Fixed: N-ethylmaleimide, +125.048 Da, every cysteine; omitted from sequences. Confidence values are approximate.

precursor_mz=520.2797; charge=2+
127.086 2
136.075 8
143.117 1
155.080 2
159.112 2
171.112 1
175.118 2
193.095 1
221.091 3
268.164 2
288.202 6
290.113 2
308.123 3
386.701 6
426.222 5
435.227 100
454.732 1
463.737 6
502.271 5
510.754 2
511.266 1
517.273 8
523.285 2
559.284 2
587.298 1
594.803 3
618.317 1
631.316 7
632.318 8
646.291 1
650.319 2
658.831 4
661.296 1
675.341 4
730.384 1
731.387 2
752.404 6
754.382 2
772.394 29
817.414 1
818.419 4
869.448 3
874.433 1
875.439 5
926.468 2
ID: LGPPGTPGTSR
Estimated probability: 99%
Competing matches: -
Molecular formula: C44H74N14O15; Calculated mass: 1038.5458 Da; Error: -0.9 ppm; Share of listed intensity explained: 69%; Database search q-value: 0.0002; Stretches of unproven order: P7-S10
Marked peaks: 127.09 [internal GP-CO], 143.12 [a2], 155.08 [internal GP], 171.11 [b2], 175.12 [y1], 268.16 [b3], 386.70 [y8++], 426.22 [y9-H2O++], 435.23 [y9++], 454.73 [y10-H2O++], 463.74 [y10++], 517.27 [y5], 523.29 [b6], 618.32 [y6], 675.34 [y7], 754.38 [y8-H2O], 772.39 [y8], 869.45 [y9], 926.47 [y10]

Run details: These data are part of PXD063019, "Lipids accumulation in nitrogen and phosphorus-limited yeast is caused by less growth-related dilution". Species listed for the study: Yarrowia lipolytica and Rhodotorula toruloides. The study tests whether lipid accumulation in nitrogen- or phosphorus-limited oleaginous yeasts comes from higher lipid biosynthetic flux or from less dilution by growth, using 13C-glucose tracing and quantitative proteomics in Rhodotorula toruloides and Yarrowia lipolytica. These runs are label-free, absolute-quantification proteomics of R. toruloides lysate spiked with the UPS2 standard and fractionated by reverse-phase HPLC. The sample: strain: IFO0880; material: cells; method: label-free data-dependent acquisition, Orbitrap Fusion Lumos. enzyme=trypsin. Ion dissociation was performed by HCD.